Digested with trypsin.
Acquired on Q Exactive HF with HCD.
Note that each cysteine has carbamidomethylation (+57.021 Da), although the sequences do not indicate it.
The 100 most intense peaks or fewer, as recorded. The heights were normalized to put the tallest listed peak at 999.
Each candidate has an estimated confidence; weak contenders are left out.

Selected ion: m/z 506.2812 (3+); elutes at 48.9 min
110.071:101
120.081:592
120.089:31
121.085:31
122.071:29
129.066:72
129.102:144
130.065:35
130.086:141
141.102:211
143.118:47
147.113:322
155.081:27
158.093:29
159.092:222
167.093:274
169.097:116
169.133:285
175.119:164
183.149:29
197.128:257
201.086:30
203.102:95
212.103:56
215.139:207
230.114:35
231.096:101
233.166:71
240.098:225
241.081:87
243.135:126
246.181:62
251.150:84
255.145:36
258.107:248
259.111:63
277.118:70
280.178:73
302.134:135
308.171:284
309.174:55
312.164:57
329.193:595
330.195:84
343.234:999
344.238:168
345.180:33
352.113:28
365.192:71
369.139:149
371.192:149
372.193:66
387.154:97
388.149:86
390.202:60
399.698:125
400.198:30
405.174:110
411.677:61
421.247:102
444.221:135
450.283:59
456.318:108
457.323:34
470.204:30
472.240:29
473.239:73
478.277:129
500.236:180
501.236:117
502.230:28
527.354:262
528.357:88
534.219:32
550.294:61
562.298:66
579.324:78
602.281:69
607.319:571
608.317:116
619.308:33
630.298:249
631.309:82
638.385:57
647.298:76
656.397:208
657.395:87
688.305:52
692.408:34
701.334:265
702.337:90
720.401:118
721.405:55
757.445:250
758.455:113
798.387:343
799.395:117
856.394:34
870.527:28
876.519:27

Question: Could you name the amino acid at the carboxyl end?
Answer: Lysine, written K.

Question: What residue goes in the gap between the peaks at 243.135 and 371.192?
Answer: It works out to 128.057, which fits glutamine (Q) (residue mass 128.059).

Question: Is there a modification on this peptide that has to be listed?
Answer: No modifications to list.

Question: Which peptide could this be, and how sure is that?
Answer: IEQEFLTEALPVK
Match probability: 99%

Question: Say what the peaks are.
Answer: 120.08 -> Imm-F, 121.09 -> Imm-F 13C, 129.10 -> y1-H2O, 130.09 -> y1-NH3, 147.11 -> y1, 215.14 -> a2, 243.14 -> b2, 246.18 -> y2, 302.13 -> int TEA, 343.23 -> y3, 344.24 -> y3 13C, 371.19 -> b3, 372.19 -> int EFL-H2O, 390.20 -> int EFL, 405.17 -> int QEF, 456.32 -> y4, 457.32 -> y4 13C, 472.24 -> a4, 500.24 -> b4, 501.24 -> b4 13C, 527.35 -> y5, 528.36 -> y5 13C, 534.22 -> int EQEF, 619.31 -> a5, 638.39 -> y6-H2O, 647.30 -> b5, 656.40 -> y6, 657.40 -> y6 13C, 757.45 -> y7, 758.46 -> y7 13C, 870.53 -> y8